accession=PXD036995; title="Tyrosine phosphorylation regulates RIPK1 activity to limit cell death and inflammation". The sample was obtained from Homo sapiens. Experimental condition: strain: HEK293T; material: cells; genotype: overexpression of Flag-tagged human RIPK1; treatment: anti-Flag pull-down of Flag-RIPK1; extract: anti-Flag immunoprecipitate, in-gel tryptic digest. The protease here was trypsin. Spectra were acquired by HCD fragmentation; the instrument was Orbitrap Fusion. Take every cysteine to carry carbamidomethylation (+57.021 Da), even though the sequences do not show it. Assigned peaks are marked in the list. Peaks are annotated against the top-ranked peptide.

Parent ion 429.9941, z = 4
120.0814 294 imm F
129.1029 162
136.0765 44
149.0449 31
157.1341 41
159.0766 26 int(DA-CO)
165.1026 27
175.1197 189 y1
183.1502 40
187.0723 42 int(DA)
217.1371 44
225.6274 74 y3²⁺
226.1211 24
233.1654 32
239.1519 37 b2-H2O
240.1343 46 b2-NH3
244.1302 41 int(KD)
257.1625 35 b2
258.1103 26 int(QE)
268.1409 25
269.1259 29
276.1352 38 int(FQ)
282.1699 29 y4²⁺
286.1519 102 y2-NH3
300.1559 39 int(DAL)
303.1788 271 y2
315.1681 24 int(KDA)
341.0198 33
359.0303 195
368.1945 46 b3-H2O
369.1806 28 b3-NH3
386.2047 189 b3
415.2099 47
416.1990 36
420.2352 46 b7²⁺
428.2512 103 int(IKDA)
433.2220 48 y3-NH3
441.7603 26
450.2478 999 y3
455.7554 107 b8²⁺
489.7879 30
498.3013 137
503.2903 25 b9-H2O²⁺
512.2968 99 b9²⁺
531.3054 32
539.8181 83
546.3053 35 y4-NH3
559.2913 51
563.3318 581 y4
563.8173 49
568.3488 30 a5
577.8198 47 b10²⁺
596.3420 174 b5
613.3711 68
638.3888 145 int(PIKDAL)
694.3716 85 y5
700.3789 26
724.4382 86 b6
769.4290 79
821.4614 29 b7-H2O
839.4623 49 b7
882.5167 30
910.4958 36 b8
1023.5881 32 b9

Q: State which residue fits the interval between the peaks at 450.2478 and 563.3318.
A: A gap of 113.0840 fits leucine or isoleucine (L/I), residue mass 113.0841.

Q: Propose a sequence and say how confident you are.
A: KQEPIKDALMLFQR
Posterior probability: 0.99

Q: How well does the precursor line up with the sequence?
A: theoretical_mz=429.9921; error=+4.7 ppm.

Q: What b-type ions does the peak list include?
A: b2, b3, b5, b6, b7, b8, b9 and b10.

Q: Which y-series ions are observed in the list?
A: y1, y2, y3, y4 and y5.